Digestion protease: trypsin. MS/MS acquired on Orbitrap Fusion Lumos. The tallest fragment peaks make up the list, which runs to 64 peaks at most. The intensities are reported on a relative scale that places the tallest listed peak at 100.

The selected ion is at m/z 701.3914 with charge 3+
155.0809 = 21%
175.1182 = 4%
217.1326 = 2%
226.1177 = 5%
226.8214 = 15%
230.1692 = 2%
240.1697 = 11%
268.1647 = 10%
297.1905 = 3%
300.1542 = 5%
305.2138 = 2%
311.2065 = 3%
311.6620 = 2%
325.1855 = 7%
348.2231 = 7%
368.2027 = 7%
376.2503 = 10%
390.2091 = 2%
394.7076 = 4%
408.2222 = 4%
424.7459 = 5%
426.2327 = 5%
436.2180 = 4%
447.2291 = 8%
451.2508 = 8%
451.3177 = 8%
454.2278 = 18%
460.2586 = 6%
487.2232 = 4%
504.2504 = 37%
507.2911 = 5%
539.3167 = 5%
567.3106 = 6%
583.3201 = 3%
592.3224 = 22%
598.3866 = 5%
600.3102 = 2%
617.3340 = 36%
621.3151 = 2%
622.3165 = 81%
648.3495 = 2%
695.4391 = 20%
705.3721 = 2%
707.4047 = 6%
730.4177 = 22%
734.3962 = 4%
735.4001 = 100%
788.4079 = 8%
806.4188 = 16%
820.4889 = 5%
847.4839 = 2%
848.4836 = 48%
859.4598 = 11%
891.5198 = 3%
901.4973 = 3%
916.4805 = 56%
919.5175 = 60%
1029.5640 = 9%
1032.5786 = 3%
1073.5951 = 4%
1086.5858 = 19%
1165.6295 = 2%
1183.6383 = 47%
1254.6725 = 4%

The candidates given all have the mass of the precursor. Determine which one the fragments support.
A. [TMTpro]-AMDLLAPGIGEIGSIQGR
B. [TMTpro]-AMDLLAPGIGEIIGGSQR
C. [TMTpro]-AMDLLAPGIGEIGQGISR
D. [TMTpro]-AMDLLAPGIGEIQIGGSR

The answer is B. The counts of b and y ions that match are 17 for A, 20 for B, 17 for C and 17 for D.

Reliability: 0.99
Peak identities:
- y1, 175.1182
- y3, 390.2091
- y4, 447.2291
- y5, 504.2504
- y6, 617.3340
- y7, 730.4177
- y8, 859.4598
- y9, 916.4805
- y10, 1029.5640
- y11, 1086.5858
- y12, 1183.6383
- y12++, 592.3224
- y13, 1254.6725
- b1, 376.2503
- b2, 507.2911
- b3, 622.3165
- b4, 735.4001
- b5, 848.4836
- b6, 919.5175
- b8, 1073.5951
- y5-NH3, 487.2232
- y6-NH3, 600.3102
- y12-H2O, 1165.6295
- y12-H2O++, 583.3201
- a4, 707.4047
- a5, 820.4889
- a6, 891.5198
- int(PG), 155.0809
- int(APG), 226.1177
- int(PGI), 268.1647
- int(IGE), 300.1542
- int(PGIG), 325.1855
- int(PGIGE), 454.2278
- int(PGIGEI), 567.3106
- tag ion, 305.2138
Probable co-eluting peptide: [TMTpro]-DLDGTILATGFPFK[TMTpro], 3+, precursor 701.74. Ions: y1 451.3177, y2 598.3866, b3 648.3495, y3 695.4391, b4 705.3721, b5 806.4188, b7 1032.5786